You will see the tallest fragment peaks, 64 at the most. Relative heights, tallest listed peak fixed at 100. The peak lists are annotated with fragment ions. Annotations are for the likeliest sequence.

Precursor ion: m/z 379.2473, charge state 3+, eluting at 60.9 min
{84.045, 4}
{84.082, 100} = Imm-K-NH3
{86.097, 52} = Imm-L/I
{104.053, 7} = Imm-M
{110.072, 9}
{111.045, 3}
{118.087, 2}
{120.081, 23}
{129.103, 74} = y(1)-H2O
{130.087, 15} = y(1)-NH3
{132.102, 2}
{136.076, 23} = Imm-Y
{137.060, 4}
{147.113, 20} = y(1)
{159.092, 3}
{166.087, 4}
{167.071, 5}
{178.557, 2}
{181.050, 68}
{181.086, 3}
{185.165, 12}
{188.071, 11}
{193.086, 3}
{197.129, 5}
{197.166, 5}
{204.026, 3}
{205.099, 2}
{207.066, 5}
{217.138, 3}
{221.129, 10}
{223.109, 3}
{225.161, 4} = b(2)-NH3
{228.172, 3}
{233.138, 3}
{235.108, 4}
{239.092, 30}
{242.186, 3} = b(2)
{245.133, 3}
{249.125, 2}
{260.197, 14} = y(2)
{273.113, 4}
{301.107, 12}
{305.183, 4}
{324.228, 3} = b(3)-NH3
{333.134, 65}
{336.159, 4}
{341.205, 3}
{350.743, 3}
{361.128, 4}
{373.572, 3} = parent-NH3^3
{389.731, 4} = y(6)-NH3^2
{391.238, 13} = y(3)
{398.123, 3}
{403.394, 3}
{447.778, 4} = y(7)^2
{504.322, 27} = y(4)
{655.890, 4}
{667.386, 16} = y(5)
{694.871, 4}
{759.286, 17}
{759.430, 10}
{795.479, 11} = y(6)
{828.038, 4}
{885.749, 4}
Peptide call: KLVKYLMLK
Probability: 0.85
Lower-ranked matches: KLVKYLMIK - 0.15
PTMs: none; Formula: C55H98N12O11S; Monoisotopic mass: 1134.7199 Da; Mass error: +0.2 ppm; Bond coverage: 7 of 8

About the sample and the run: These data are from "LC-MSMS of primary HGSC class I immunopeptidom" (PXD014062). The sample analysed here came from Homo sapiens. Survey of the MHC class I immunopeptidome of primary high-grade serous ovarian cancer tumors to find tumor-specific antigens, including those from non-exonic and aberrantly expressed sequences. Each tumor was analysed separately, with some tumors injected twice; there are no treatment or control groups. The sample: material: ovarian tumor tissue; clinical group: high-grade serous ovarian carcinoma; extract: MHC class I immunoprecipitated peptides (W6/32). Peptides analyzed as is, no protease digest. The instrument in this experiment was Q Exactive HF.